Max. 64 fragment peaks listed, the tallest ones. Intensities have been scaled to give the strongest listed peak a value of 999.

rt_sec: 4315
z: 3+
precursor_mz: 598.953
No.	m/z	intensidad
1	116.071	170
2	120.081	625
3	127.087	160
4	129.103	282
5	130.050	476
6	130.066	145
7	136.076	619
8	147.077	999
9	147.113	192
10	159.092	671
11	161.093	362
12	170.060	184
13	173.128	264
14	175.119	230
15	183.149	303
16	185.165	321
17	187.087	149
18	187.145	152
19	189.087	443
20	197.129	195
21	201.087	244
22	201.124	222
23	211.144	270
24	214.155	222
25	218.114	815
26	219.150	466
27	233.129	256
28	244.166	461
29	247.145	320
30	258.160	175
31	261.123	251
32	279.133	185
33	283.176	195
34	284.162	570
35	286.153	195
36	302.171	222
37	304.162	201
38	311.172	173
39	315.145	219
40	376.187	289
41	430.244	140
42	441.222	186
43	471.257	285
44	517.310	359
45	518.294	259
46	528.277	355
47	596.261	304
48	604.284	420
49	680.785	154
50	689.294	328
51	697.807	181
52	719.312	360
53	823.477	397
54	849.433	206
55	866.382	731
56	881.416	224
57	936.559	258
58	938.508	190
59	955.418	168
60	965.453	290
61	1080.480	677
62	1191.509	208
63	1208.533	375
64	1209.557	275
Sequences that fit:
- TSIVWQDVFDYHER [99%]
Formula: C82H115N21O25; Explained intensity: 48%; Taxon: Danio rerio; Measured neutral mass: 1793.837 Da
Peaks accounted for:
mz,ion
175.119,y_1
304.162,y_2
441.222,y_3
604.284,y_4
719.312,y_5
866.382,y_6
965.453,y_7
1080.480,y_8
1208.533,y_9
697.807,y_10^2
189.087,b_2
302.171,b_3
286.153,y_2-H2O
1191.509,y_9-NH3
596.261,y_9-NH3^2
689.294,y_10-NH3^2
284.162,b_3-H2O
161.093,a_2
173.128,int(SI-CO)
201.124,int(SI)
219.150,int(VF-CO)
247.145,int(VF)
315.145,int(WQ)
120.081,immonium F
136.076,immonium Y
159.092,immonium W

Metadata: Source organism: Danio rerio. Cleavage enzyme: trypsin. Instrument used: Q Exactive HF. Fragmentation used: HCD.